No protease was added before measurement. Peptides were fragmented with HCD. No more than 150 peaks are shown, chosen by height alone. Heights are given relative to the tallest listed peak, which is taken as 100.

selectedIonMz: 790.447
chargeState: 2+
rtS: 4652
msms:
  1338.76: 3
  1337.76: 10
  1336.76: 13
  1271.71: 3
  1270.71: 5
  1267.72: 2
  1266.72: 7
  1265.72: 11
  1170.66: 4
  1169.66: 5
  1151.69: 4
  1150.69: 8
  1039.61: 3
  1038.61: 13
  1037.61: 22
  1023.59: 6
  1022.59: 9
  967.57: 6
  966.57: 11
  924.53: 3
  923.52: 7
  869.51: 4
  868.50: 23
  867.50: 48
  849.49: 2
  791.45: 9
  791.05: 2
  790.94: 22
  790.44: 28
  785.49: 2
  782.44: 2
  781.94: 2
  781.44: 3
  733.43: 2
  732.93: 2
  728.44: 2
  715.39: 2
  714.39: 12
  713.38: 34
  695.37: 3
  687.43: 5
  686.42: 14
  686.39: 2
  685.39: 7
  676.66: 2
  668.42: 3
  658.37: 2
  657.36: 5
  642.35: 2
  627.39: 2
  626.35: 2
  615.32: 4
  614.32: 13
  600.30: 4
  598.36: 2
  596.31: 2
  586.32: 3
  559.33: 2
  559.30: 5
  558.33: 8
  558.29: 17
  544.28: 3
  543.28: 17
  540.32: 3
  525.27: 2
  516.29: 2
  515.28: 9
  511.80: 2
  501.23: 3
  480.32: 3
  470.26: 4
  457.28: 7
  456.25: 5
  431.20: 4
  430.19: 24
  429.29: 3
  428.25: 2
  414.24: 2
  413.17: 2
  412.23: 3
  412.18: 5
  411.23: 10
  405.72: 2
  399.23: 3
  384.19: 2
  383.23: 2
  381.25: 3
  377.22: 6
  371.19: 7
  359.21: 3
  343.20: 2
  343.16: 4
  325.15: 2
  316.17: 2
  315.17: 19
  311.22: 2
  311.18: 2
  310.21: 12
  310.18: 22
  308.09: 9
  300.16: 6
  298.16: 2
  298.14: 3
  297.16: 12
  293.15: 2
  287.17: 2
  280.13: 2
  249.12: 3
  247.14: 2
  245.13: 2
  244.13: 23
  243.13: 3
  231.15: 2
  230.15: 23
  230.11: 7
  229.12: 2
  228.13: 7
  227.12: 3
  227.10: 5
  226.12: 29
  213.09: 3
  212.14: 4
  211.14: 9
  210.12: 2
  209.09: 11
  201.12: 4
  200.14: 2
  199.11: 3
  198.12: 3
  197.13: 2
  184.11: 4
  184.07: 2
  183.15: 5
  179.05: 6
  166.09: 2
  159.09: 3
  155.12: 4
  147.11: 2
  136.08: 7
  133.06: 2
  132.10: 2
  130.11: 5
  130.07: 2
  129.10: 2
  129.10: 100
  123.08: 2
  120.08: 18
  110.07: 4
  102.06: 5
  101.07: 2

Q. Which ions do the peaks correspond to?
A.
310.18 → y2 +KY
411.23 → y3 +T
558.29 → y4 +F
657.36 → y5 +V
867.50 → y7 +PL
966.57 → y8 +V
1037.61 → y9 +A
1150.69 → y10 +I
1265.72 → y11 +D
1336.76 → y12 +A
732.93 → y13^2+ +K
244.13 → b2 +DK
315.17 → b3 +A
430.19 → b4 +D
543.28 → b5 +I
614.32 → b6 +A
713.38 → b7 +V
405.72 → b8^2+ +P
923.52 → b9 +L
1022.59 → b10 +V
511.80 → b10^2+
1169.66 → b11 +F
1270.71 → b12 +T
293.15 → y2-NH3
849.49 → y7-H2O
226.12 → b2-H2O
227.10 → b2-NH3
297.16 → b3-H2O
298.14 → b3-NH3
412.18 → b4-H2O
413.17 → b4-NH3
525.27 → b5-H2O
596.31 → b6-H2O
695.37 → b7-H2O
287.17 → a3
515.28 → a5
586.32 → a6
685.39 → a7
781.44 → p-H2O^2+
790.44 → p^2+
183.15 → int(PL-CO)
197.13 → int(VP)
200.14 → int(KA)
201.12 → int(DI-CO)
211.14 → int(PL)
212.14 → int(TK-H2O)
229.12 → int(DI)
230.15 → int(TK)
247.14 → int(VF)
249.12 → int(FT)
300.16 → int(ADI)
310.21 → int(VPL)
359.21 → int(FTK-H2O)
371.19 → int(ADIA)
377.22 → int(FTK)
381.25 → int(IAVP)
399.23 → int(DIAV)
428.25 → int(KADI)
457.28 → int(PLVF)
558.33 → int(PLVFT)
686.42 → int(PLVFTK)
120.08 → imm. F
136.08 → imm. Y
227.12 → b2-H2O M+1
231.15 → int(TK) M+1
245.13 → b2 M+1
298.16 → b3-H2O M+1
311.18 → y2 M+1
311.22 → int(VPL) M+1
316.17 → b3 M+1
412.23 → y3 M+1
431.20 → b4 M+1
516.29 → a5 M+1
544.28 → b5 M+1
559.30 → y4 M+1
559.33 → int(PLVFT) M+1
615.32 → b6 M+1
658.37 → y5 M+1
686.39 → a7 M+1
687.43 → int(PLVFTK) M+1
714.39 → b7 M+1
715.39 → b7 M+2
733.43 → y13^2+ M+1
781.94 → p-H2O^2+ M+1
782.44 → p-H2O^2+ M+2
790.94 → p^2+ M+1
791.45 → p^2+ M+2
868.50 → y7 M+1
869.51 → y7 M+2
924.53 → b9 M+1
967.57 → y8 M+1
1023.59 → b10 M+1
1038.61 → y9 M+1
1039.61 → y9 M+2
1151.69 → y10 M+1
1170.66 → b11 M+1
1266.72 → y11 M+1
1267.72 → y11 M+2
1271.71 → b12 M+1
1337.76 → y12 M+1
1338.76 → y12 M+2

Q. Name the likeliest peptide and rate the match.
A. DKADIAVPLVFTKY
Match probability: 99%

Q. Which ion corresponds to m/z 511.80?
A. m/z 511.80 is due to b10^2+, that is, the first 10 residues (DKADIAVPLV), charge 2+.